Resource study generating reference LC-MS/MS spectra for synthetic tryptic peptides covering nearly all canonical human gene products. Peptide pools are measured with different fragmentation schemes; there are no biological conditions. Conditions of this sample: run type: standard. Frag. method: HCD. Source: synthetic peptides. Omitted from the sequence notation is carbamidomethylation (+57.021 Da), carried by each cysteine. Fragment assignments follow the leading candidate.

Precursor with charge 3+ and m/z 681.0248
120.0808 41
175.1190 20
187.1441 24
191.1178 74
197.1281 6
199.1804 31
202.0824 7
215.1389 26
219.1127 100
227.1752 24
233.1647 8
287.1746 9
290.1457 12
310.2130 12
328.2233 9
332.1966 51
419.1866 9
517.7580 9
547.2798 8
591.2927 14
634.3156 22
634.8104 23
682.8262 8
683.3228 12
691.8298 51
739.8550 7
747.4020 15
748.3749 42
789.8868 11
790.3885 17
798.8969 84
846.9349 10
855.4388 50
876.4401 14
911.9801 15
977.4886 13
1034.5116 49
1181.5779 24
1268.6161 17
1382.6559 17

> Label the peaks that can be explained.
120.0808 (imm F) | 175.1190 (y1) | 187.1441 (int. IT-28) | 191.1178 (a2) | 197.1281 (int. IT-18) | 199.1804 (int. II-28) | 202.0824 (int. NS) | 215.1389 (int. IT) | 219.1127 (b2) | 227.1752 (int. II) | 290.1457 (y2) | 310.2130 (int. IIT-18) | 328.2233 (int. IIT) | 332.1966 (b3) | 419.1866 (y3) | 517.7580 (y9(2+)) | 547.2798 (y4) | 591.2927 (y10(2+)) | 634.3156 (y5) | 634.8104 (y11(2+)) | 682.8262 (y12-18(2+)) | 683.3228 (y12-17(2+)) | 691.8298 (y12(2+)) | 739.8550 (y13-17(2+)) | 747.4020 (y6) | 748.3749 (y13(2+)) | 789.8868 (y14-18(2+)) | 790.3885 (y14-17(2+)) | 798.8969 (y14(2+)) | 855.4388 (y15(2+)) | 876.4401 (y7) | 911.9801 (y16(2+)) | 977.4886 (y8) | 1034.5116 (y9) | 1181.5779 (y10) | 1268.6161 (y11) | 1382.6559 (y12)

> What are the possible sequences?
AFIITLNSFGTELSKEDR 99%